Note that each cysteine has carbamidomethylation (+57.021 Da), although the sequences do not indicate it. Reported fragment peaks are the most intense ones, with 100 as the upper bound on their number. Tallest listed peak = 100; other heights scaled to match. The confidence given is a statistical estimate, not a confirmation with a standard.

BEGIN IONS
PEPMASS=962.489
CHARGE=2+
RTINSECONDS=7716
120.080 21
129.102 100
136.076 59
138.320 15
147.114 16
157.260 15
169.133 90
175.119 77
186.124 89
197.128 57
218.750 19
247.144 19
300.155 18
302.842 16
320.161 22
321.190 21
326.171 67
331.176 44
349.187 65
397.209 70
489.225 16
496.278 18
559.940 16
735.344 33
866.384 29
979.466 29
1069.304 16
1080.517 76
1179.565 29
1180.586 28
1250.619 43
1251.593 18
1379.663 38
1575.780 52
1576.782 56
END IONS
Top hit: GKYPVEAVTIMATICDR - 99%
Mods: only the fixed ones | Calculated mass: 1922.9594 Da | Bonds covered: 9 of 16 | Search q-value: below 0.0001 | From protein: Pyruvate kinase (pykF, B4EWN5) | Location: 318-334 | Stretches of unproven order: G1-K2, P4-V5, A7-V8, A12-D16
Assigned peaks:
175.119  y1+
735.344  y6+
866.384  y7+
979.466  y8+
1080.517  y9+
1250.619  y11+
1379.663  y12+
1575.780  y14+
186.124  b2+
349.187  b3+
331.176  b3-H2O+
321.190  a3+
169.133  internal PV-CO
197.128  internal PV
300.155  internal VEA
326.171  internal PVE
397.209  internal PVEA
496.278  internal PVEAV
136.076  immonium Y
1576.782  y14+ isotope

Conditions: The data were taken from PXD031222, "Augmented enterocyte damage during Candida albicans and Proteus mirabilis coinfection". The study covers Candida albicans and Proteus mirabilis HI4320. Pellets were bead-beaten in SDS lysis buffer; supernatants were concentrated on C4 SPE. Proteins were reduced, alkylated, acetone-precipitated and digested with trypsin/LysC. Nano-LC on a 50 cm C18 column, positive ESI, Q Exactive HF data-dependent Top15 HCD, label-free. The sample: strain: HI4320; medium: KBM cell culture medium; treatment: none (unconditioned medium); time: 5 h. The peptides result from digestion with trypsin. The instrument was Q Exactive HF.